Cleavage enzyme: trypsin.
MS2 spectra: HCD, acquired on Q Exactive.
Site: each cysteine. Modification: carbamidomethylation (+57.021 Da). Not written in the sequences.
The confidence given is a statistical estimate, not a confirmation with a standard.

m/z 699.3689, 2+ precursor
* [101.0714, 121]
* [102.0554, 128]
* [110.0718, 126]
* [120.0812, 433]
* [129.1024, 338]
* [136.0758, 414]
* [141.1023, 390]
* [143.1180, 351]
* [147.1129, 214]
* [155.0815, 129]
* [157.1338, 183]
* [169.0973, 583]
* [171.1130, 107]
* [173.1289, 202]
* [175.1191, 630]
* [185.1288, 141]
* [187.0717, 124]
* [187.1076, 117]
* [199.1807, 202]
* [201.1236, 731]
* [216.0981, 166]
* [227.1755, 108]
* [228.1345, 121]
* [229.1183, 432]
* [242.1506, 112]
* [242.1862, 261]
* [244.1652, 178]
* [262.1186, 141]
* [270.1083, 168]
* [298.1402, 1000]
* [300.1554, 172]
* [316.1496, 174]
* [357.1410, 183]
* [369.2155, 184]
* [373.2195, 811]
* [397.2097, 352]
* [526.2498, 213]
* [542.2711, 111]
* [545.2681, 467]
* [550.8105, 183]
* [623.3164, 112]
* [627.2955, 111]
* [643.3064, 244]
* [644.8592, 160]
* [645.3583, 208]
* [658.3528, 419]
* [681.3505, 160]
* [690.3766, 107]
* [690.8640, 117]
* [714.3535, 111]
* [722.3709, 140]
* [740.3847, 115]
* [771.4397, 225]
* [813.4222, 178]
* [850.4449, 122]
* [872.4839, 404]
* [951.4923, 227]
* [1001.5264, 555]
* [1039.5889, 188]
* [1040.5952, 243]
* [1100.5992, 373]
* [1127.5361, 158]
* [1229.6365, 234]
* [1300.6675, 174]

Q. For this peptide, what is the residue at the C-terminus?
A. R (arginine).

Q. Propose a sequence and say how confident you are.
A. PAEVETLLGDPTR
Reliability: almost certain
Could also be: none found

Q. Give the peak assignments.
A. 102.0554 immonium E; 141.1023 a2; 143.1180 internal-LG-CO; 169.0973 b2; 171.1130 internal-LG; 175.1191 y1; 199.1807 internal-LL-CO; 201.1236 internal-EV-CO; 227.1755 internal-LL; 229.1183 internal-EV; 270.1083 internal-GDP; 298.1402 b3; 300.1554 internal-AEV; 369.2155 a4; 373.2195 y3; 397.2097 b4; 526.2498 b5; 545.2681 y5; 627.2955 b6; 658.3528 y6; 722.3709 b7-H2O; 740.3847 b7; 771.4397 y7; 872.4839 y8; 1001.5264 y9; 1100.5992 y10; 1229.6365 y11; 1300.6675 y12

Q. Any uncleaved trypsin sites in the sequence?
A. Count: 0.